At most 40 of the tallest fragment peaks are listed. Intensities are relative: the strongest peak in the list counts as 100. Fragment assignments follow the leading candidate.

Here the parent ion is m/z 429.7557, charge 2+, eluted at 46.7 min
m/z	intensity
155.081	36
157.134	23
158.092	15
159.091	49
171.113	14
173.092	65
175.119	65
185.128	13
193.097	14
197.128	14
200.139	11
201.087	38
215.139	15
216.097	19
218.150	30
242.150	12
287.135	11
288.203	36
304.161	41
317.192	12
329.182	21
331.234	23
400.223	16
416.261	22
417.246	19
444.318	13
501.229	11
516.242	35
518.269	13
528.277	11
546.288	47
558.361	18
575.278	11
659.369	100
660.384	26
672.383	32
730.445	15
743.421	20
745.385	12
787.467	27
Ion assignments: 218.150 is y2 +AK; 331.234 is y3 +L; 444.318 is y4 +L; 558.361 is y5 +N; 730.445 is y7 +AT; 787.467 is y8 +G; 528.277 is b6; 200.139 is y2-18
Interpretation: AGATNLLAK
Conf.: 90%
Not ruled out: n/a
Mods: none
Calculated monoisotopic mass: 857.4971 Da
Matched intensity: 14%
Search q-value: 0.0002
Organism: Ruegeria pomeroyi

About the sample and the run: Species in the dataset: Alteromonas macleodii and Ruegeria pomeroyi DSS-3. Experimental condition: strain: DSS-3; material: cells; medium: glucose + acetate. Proteolytic enzyme: trypsin. Instrument of acquisition: Orbitrap Fusion.